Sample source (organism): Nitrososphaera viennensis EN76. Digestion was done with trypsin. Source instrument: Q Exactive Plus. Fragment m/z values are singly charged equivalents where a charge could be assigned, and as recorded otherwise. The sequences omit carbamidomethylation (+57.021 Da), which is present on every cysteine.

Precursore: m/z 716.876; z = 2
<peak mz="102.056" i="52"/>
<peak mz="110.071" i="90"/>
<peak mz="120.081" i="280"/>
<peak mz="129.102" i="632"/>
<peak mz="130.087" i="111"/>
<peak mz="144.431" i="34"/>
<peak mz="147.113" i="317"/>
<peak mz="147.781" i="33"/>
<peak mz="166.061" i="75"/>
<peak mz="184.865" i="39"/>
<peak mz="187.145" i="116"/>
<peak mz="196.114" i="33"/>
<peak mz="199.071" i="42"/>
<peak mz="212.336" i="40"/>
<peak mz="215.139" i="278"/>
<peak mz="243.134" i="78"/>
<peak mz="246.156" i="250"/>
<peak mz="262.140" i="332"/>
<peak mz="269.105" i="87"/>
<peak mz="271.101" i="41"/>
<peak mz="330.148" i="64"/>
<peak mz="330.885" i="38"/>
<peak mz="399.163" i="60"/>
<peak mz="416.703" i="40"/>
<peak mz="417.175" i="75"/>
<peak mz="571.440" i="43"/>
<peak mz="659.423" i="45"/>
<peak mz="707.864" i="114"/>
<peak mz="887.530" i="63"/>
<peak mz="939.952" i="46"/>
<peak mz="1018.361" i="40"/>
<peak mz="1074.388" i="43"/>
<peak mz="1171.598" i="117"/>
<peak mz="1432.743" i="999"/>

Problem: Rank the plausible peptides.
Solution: [-17.0265]-QAFSELDRLKDK - 99%

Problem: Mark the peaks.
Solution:
m/z 1432.743: precursor
m/z 129.102: y1-18
m/z 262.140: y2
m/z 147.113: y1
m/z 120.081: immonium F
m/z 1171.598: b10
m/z 707.864: precursor-18^2
m/z 130.087: y1-17
m/z 417.175: b4
m/z 330.148: b3
m/z 887.530: y7
m/z 399.163: b4-18
m/z 102.056: immonium E
m/z 659.423: y5

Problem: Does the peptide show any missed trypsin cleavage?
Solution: 2 left uncut: after R8 and K10.

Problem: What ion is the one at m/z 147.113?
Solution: The peak at m/z 147.113 belongs to y1, i.e. the last residue (K), charge 1+.

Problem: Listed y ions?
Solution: y1, y2, y5 and y7.